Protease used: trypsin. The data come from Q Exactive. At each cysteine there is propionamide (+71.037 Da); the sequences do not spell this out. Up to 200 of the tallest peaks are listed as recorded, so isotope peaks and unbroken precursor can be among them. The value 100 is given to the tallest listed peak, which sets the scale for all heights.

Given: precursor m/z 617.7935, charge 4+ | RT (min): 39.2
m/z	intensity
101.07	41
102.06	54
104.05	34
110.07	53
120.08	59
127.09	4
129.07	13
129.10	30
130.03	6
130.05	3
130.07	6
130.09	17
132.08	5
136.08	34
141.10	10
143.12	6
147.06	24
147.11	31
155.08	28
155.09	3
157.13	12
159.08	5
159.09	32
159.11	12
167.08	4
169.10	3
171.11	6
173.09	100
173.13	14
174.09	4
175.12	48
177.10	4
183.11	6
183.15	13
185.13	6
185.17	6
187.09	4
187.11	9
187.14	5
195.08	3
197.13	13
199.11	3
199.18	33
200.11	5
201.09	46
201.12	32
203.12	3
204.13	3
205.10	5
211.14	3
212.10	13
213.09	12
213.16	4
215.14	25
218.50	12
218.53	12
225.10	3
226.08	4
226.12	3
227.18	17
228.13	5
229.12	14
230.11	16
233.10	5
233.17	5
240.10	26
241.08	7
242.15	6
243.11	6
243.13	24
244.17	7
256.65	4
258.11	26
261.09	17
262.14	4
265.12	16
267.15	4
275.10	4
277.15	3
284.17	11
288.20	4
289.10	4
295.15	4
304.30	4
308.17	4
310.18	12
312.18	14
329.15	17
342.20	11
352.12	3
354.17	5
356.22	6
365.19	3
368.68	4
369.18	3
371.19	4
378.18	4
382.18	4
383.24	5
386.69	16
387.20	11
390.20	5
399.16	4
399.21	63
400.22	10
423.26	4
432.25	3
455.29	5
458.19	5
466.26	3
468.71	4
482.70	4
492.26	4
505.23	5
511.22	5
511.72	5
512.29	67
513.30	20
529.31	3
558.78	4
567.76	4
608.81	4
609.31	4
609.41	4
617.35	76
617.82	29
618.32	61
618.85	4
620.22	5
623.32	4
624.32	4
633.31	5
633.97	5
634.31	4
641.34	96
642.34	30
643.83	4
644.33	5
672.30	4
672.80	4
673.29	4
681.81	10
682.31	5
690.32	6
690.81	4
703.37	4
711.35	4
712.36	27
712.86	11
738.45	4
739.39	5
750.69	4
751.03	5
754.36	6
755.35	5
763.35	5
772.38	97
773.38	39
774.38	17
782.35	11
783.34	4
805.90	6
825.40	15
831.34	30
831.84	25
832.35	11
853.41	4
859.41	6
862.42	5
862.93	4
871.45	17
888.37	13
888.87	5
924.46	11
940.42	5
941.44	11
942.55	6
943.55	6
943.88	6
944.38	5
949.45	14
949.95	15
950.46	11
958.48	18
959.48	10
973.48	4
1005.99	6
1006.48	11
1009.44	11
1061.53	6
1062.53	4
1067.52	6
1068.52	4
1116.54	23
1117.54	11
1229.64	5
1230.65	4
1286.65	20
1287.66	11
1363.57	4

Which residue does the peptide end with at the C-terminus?
R, that is, arginine.

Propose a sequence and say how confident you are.
AEQELCNWHGLGTSVMEISHR (prob. 0.99)

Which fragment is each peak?
immonium Q = 101.07 | immonium E = 102.06 | immonium M = 104.05 | immonium H = 110.07 | internal GL-CO = 143.12 | internal GT = 159.08 | immonium W = 159.09 | internal SV-CO = 159.11 | internal SV-H2O = 169.10 | internal GL = 171.11 | a2 = 173.09 | internal IS-CO = 173.13 | a2 13C = 174.09 | y1 = 175.12 | internal IS-H2O = 183.11 | internal SV = 187.11 | y3++ = 200.11 | b2 = 201.09 | internal IS = 201.12 | internal EL-CO = 215.14 | internal SH = 225.10 | internal GLG = 228.13 | internal EQ-CO = 230.11 | internal ME-CO = 233.10 | internal EQ-H2O = 240.10 | internal EL = 243.13 | y4++ = 256.65 | internal EQ = 258.11 | internal ME = 261.09 | internal CN = 289.10 | y2-NH3 = 295.15 | y2 = 312.18 | b3 = 329.15 | internal HGLG = 365.19 | internal QEL = 371.19 | y6-NH3++ = 378.18 | y3-NH3 = 382.18 | y6++ = 386.69 | y6++ 13C = 387.20 | y3 = 399.21 | y3 13C = 400.22 | b4 = 458.19 | y4 = 512.29 | y4 13C = 513.30 | y10++ = 558.78 | y5-H2O = 623.32 | y5 = 641.34 | y5 13C = 642.34 | y12++ = 643.83 | y12++ 13C = 644.33 | y13++ = 712.36 | y13++ 13C = 712.86 | y6-H2O = 754.36 | y6-NH3 = 755.35 | y6 = 772.38 | y6 13C = 773.38 | y6 13C2 = 774.38 | y15-H2O++ = 853.41 | y15++ = 862.42 | y15++ 13C = 862.93 | y7 = 871.45 | y8-NH3 = 941.44 | y16++ = 949.45 | y16++ 13C = 949.95 | y16++ 13C2 = 950.46 | y8 = 958.48 | y8 13C = 959.48 | y17++ = 1005.99 | y10 = 1116.54 | y10 13C = 1117.54 | y11 = 1229.64 | y11 13C = 1230.65 | y12 = 1286.65 | y12 13C = 1287.66

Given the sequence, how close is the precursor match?
The theoretical value, m/z 617.7916, yields a relative error of +3.1 ppm.

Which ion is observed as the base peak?
Peak at m/z 173.09, assigned a2: the first 2 residues (AE), charge 1+, minus CO.

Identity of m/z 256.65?
The peak at m/z 256.65 is assigned to y4++, which represents the last 4 residues (ISHR), charge 2+.